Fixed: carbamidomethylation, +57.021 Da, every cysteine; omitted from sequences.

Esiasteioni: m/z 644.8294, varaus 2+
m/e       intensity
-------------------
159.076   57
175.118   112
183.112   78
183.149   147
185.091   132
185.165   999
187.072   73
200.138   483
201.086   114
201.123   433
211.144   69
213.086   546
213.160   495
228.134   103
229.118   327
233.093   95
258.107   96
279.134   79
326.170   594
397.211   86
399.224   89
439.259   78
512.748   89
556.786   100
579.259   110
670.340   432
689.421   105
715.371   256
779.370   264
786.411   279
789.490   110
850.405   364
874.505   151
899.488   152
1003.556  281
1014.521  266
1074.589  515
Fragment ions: 326.17 -> b3, 850.41 -> y7, 786.41 -> y7-CH4SO, 1014.52 -> y9-CH4SO, 779.37 -> y6, 715.37 -> y6-CH4SO, 899.49 -> y8-CH4SO, 183.15 -> a2, 175.12 -> y1, 579.26 -> y4, 439.26 -> b4, 211.14 -> b2
Candidate sequences:
1. LPDLASIQEM[+15.9949]R	99%
Modifications: oxidation on M10
Elemental formula: C54H93N15O19S
Precursor mass error: -3.9 ppm
Explained intensity: 31%
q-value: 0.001
Protein match: Elongation factor 4 (lepA, Q9I5G8)
Location: 393-403
Species: Pseudomonas aeruginosa
Neutral mass: 1287.644 Da

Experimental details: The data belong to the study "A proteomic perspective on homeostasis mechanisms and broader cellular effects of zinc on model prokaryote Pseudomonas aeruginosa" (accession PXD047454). Taxonomy: Pseudomonas aeruginosa PAO1. The sample: material: cells; medium: M9 minimal medium; time: 16 h (mid-log phase). Digest: trypsin. MS/MS acquired on Q Exactive.